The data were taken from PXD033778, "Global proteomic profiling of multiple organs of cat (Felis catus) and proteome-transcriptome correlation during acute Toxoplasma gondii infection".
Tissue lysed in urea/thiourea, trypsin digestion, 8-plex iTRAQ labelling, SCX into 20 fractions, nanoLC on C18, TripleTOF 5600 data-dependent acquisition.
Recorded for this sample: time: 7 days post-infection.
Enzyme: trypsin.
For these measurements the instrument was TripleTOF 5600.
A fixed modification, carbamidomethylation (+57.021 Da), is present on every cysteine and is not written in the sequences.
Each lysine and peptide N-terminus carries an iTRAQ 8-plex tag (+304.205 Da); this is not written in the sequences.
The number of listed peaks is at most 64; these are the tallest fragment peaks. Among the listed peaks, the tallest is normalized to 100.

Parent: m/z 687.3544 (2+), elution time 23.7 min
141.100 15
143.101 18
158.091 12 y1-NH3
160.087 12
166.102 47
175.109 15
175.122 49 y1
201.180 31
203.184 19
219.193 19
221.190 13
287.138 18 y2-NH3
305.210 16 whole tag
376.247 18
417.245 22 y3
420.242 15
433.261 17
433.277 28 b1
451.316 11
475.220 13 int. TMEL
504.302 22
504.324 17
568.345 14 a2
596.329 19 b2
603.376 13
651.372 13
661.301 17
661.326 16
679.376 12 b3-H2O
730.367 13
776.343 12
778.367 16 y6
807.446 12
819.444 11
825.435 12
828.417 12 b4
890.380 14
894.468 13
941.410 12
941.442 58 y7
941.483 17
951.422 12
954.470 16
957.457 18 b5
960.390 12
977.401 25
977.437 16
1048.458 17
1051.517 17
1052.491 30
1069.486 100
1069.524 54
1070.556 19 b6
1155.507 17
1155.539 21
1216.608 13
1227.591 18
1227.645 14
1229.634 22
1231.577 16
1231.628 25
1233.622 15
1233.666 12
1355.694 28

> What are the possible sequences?
QYTMELER (99%)

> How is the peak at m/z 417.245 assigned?
The m/z 417.245 peak is y3, meaning the last 3 residues (LER), charge 1+.